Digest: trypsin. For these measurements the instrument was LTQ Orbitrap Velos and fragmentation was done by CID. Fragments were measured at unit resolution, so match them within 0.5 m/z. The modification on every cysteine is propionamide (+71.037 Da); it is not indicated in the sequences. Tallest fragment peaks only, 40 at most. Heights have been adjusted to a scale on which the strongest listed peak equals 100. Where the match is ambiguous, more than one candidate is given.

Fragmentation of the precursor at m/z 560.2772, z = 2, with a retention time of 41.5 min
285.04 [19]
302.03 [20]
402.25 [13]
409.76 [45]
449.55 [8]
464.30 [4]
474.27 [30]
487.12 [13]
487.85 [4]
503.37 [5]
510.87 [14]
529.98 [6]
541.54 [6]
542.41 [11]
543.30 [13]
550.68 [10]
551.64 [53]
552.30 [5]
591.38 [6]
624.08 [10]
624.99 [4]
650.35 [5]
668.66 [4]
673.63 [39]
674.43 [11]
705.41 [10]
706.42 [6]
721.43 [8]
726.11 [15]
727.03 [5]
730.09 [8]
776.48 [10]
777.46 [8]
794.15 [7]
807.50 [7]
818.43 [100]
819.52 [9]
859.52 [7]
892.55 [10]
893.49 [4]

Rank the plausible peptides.
1. WDPAFQEVK 99%

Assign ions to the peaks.
302.03 -> b2 | 409.76 -> y7++ | 503.37 -> y4 | 551.64 -> p-H2O++ | 650.35 -> y5 | 721.43 -> y6 | 818.43 -> y7 | 819.52 -> y7 M+1

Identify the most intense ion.
Assignment for m/z 818.43: y7, i.e. the last 7 residues (PAFQEVK), charge 1+.